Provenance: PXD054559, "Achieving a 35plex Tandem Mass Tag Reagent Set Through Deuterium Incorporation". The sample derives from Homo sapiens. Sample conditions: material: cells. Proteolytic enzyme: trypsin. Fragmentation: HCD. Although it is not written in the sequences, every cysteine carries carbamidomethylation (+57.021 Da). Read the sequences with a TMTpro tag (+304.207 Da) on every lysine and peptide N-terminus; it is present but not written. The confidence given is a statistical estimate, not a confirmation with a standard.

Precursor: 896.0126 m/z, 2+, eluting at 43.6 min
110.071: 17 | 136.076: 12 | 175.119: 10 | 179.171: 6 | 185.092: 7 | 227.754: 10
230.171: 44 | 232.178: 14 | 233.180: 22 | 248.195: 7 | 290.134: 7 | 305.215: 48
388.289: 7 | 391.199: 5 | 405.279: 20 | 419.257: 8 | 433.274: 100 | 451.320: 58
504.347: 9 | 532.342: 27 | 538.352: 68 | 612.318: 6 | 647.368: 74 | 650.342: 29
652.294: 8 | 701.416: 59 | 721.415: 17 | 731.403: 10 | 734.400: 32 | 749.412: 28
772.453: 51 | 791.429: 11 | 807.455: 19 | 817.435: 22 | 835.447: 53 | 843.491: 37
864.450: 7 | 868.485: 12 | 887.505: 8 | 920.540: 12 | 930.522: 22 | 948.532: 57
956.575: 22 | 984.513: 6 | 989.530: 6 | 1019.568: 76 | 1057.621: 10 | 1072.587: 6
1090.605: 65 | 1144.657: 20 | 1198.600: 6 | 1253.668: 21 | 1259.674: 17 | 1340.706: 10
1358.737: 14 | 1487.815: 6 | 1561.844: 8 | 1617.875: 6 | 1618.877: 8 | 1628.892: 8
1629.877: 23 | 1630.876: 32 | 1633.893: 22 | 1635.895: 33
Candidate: QVDSTLAAYSK
Est. probability: 0.99
PTMs: only the fixed ones; Calculated monoisotopic mass: 1790.0071 Da; Matched intensity: 70%; Backbone bonds with an ion: 10 of 10; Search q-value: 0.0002; From protein: Zinc finger protein 507 (ZNF507, Q8TCN5); Species: Homo sapiens; Stretches of unproven order: none
Matched peaks:
110.071: 17 n/a | 136.076: 12 Y immonium | 175.119: 10 n/a | 179.171: 6 n/a | 185.092: 7 n/a | 227.754: 10 n/a
230.171: 44 n/a | 232.178: 14 n/a | 233.180: 22 n/a | 248.195: 7 n/a | 290.134: 7 n/a | 305.215: 48 tag ion
388.289: 7 n/a | 391.199: 5 n/a | 405.279: 20 a(1) | 419.257: 8 n/a | 433.274: 100 b(1) | 451.320: 58 y(1)
504.347: 9 a(2) | 532.342: 27 b(2) | 538.352: 68 y(2) | 612.318: 6 n/a | 647.368: 74 b(3) | 650.342: 29 n/a
652.294: 8 n/a | 701.416: 59 y(3) | 721.415: 17 n/a | 731.403: 10 n/a | 734.400: 32 b(4) | 749.412: 28 n/a
772.453: 51 y(4) | 791.429: 11 n/a | 807.455: 19 a(5) | 817.435: 22 b(5)-H2O | 835.447: 53 b(5) | 843.491: 37 y(5)
864.450: 7 n/a | 868.485: 12 n/a | 887.505: 8 p-NH3^2 | 920.540: 12 a(6) | 930.522: 22 b(6)-H2O | 948.532: 57 b(6)
956.575: 22 y(6) | 984.513: 6 n/a | 989.530: 6 n/a | 1019.568: 76 b(7) | 1057.621: 10 y(7) | 1072.587: 6 b(8)-H2O
1090.605: 65 b(8) | 1144.657: 20 y(8) | 1198.600: 6 n/a | 1253.668: 21 b(9) | 1259.674: 17 y(9) | 1340.706: 10 b(10)
1358.737: 14 y(10) | 1487.815: 6 n/a | 1561.844: 8 n/a | 1617.875: 6 n/a | 1618.877: 8 n/a | 1628.892: 8 n/a
1629.877: 23 n/a | 1630.876: 32 n/a | 1633.893: 22 n/a | 1635.895: 33 n/a